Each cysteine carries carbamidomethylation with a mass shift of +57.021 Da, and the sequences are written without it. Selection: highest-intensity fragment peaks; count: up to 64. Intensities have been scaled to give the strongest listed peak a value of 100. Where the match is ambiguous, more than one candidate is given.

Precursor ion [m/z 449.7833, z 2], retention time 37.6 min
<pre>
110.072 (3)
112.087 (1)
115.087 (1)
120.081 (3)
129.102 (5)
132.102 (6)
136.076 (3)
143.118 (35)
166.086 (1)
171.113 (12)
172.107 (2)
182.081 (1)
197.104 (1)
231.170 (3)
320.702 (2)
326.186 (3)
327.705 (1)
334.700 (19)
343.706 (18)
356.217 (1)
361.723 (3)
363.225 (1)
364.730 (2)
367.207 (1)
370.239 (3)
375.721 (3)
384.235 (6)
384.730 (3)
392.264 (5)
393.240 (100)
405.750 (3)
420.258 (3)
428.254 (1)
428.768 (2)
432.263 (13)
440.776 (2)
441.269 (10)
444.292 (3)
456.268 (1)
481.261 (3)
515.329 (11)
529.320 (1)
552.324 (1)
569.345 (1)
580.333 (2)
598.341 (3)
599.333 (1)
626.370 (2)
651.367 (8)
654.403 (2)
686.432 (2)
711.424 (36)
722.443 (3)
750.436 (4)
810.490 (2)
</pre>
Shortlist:
1) AVGRAGRVL | almost certain
Elemental formula: C38H71N15O10
Calculated monoisotopic mass: 897.5508 Da
Matched intensity: 48%
Bonds covered: 5 of 8
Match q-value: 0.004
Source protein: Profilin-2 (PFN2, P35080)
Cleavage: one end was not made by the enzyme
Fragment assignments: 132.102: y1, 231.170: y2, 444.292: y4, 515.329: y5, 364.730: y7++, 171.113: b2, 384.235: b4, 334.700: b7++, 654.403: y6-NH3, 327.705: y6-NH3++, 711.424: y7-NH3, 356.217: y7-NH3++, 810.490: y8-NH3, 405.750: y8-NH3++, 367.207: b4-NH3, 651.367: b7-NH3, 326.186: b7-NH3++, 750.436: b8-NH3, 375.721: b8-NH3++, 143.118: a2, 440.776: precursor-H2O++, 441.269: precursor-NH3++, 112.087: imm(R-NH3)

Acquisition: The sample under study is from Homo sapiens. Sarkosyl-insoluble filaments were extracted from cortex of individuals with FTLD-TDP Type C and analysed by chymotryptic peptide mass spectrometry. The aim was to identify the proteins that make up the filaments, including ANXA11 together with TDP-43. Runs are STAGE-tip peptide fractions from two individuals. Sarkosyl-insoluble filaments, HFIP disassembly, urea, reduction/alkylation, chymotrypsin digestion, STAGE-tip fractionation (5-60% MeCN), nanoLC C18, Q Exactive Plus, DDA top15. The sample: material: prefrontal cortex, sarkosyl-insoluble filament extract; clinical group: FTLD-TDP type C; extract: sarkosyl-insoluble, chymotrypsin digest; fraction: 4. Proteins were digested with chymotrypsin. Instrument: Q Exactive Plus (fragmentation by HCD).